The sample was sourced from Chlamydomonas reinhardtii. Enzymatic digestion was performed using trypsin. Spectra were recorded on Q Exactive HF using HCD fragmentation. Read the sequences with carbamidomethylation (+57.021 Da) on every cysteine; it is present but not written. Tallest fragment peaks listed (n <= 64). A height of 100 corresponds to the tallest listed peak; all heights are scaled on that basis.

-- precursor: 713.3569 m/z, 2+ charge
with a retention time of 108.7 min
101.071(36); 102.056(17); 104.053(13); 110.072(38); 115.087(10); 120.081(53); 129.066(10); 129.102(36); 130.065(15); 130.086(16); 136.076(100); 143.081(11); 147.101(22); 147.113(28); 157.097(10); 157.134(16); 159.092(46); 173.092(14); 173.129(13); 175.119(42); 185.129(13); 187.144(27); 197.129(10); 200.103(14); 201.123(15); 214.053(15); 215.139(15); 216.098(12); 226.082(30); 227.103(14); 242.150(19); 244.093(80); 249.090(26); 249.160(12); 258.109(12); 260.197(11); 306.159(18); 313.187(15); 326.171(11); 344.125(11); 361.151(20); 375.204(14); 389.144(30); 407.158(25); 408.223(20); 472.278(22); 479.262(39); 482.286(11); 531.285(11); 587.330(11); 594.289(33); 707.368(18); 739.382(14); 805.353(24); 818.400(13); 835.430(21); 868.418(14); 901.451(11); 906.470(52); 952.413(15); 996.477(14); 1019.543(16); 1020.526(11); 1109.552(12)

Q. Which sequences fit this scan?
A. ENYLAQIDAGGFK
How sure: 99%

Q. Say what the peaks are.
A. 101.071 is immonium Q, 102.056 is a1, 120.081 is immonium F, 129.066 is int. AG, 129.102 is y1-H2O, 130.086 is y1-NH3, 136.076 is immonium Y, 147.113 is y1, 157.134 is int. LA-CO, 185.129 is int. LA, 200.103 is int. AQ, 216.098 is a2, 226.082 is b2-H2O, 242.150 is int. QI, 244.093 is b2, 313.187 is int. LAQ, 389.144 is b3-H2O, 407.158 is b3, 408.223 is y4, 479.262 is y5, 594.289 is y6, 707.368 is y7, 818.400 is y8-NH3, 835.430 is y8, 906.470 is y9, 1019.543 is y10

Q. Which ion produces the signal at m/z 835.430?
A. The peak at m/z 835.430 is y8: the last 8 residues (QIDAGGFK), charge 1+.

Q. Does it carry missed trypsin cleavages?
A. None.

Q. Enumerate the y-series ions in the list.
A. y1, y4, y5, y6, y7, y8, y9 and y10.

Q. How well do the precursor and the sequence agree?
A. The calculated value is m/z 713.3541, and the resulting error is +4.0 ppm.